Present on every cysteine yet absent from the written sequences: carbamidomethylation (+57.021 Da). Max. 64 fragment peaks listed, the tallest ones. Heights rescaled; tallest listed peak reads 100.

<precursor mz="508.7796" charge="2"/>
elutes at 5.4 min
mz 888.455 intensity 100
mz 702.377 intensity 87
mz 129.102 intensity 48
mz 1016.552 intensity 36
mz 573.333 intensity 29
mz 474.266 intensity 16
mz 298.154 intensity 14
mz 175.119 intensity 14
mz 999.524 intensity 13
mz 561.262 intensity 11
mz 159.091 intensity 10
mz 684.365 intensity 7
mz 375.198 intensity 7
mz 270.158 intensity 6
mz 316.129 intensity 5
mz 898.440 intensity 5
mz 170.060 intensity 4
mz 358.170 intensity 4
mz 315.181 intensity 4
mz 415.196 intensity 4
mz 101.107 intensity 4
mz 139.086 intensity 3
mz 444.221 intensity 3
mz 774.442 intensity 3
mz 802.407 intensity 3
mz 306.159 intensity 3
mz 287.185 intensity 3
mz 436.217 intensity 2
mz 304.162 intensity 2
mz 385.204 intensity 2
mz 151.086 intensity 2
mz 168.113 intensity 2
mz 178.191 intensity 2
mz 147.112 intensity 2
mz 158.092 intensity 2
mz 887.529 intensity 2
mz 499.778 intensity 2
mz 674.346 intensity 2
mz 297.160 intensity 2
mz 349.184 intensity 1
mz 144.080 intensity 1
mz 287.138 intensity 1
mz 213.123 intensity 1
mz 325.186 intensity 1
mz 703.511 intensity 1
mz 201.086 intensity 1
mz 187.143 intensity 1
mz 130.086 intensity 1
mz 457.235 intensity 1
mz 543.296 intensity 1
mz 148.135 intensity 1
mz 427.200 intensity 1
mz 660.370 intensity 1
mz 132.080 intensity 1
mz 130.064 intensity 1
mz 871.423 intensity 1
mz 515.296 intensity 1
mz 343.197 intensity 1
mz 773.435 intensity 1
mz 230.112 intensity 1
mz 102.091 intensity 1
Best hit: KWEVVAER
Chance of being right: 0.99
Other contenders: none in contention
Theoretical neutral mass: 1015.5451 Da | Mass error: -0.4 ppm | Explained intensity: 73% | Cleavages seen: 7 of 7 | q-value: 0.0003 | Residues the ladder does not order: none
Ions assigned: y1 (175.119), y2 (304.162), y3 (375.198), y4 (474.266), y5 (573.333), y6 (702.377), y7 (888.455), b2 (315.181), b3 (444.221), b4 (543.296), y1-NH3 (158.092), y2-NH3 (287.138), y3-NH3 (358.170), y4-NH3 (457.235), y6-H2O (684.365), y7-NH3 (871.423), y7-NH3++ (436.217), b2-NH3 (298.154), b3-NH3 (427.200), a1 (101.107), a2 (287.185), a4 (515.296), prec-H2O++ (499.778), prec (1016.552), AE internal (201.086), WE internal (316.129), WEV internal (415.196), W immonium (159.091)

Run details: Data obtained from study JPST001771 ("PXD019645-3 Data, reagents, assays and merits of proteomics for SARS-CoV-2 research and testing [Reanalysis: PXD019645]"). Sample details: material: cells. Proteolytic enzyme: trypsin. MS instrument: Orbitrap Fusion Lumos.